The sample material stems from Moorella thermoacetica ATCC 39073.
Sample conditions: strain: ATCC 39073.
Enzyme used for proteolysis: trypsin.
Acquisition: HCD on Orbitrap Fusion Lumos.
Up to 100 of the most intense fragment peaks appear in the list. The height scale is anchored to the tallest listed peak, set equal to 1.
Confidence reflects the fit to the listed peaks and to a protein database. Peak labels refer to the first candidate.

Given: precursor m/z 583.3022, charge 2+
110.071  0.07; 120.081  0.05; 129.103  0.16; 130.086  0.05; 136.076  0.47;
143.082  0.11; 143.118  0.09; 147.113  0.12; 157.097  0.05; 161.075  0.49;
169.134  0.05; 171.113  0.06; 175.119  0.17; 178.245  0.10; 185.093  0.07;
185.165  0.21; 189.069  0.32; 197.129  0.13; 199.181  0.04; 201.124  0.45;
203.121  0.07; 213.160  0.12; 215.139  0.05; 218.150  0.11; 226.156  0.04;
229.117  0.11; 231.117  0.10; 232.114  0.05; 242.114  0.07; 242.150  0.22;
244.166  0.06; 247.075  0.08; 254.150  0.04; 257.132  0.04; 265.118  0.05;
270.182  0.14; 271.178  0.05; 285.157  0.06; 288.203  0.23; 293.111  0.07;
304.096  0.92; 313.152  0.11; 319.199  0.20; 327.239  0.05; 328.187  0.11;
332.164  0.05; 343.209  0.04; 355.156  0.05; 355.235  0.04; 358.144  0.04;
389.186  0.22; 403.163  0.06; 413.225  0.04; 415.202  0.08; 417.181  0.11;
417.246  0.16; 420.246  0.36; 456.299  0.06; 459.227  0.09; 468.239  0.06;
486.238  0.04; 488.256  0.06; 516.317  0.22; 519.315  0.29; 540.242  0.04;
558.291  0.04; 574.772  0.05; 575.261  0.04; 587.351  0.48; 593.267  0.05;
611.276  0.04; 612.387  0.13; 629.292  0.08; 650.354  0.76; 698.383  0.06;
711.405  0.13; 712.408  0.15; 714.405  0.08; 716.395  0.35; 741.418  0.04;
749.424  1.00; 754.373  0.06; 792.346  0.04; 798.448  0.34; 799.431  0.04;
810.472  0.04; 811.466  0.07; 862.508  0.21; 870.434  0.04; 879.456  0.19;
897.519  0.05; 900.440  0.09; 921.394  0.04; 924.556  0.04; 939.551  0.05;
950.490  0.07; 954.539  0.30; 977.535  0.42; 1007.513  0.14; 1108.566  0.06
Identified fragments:
147.11 y1
218.15 y2
319.20 y3
420.25 y4
519.32 y5
650.35 y6
749.42 y7
862.51 y8
977.54 y9
1108.57 y10
189.07 b2
304.10 b3
417.18 b4
129.10 y1-H2O
130.09 y1-NH3
201.12 y2-NH3
161.08 a2
389.19 a4
185.17 int IV-CO
203.12 int VM-CO
213.16 int IV
229.12 int DI
231.12 int VM
247.08 int MD
328.19 int DIV
332.16 int MVT
459.23 int MDIV
Best candidate: GMDIVMVTTAK
Estimated confidence: firm
Mods: none
Calculated mass: 1164.5883 Da
Mass error: +1.4 ppm
Bonds covered: 10 of 10
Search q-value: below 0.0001
Precursor neutral mass: 1164.590 Da
Residues the ladder does not order: none
Further peaks fit a co-eluting peptide: AGIIVPEQLPK (2+, m/z 582.85): b3 242.15, y2 244.17, b4 355.24, y6 711.41, y7 810.47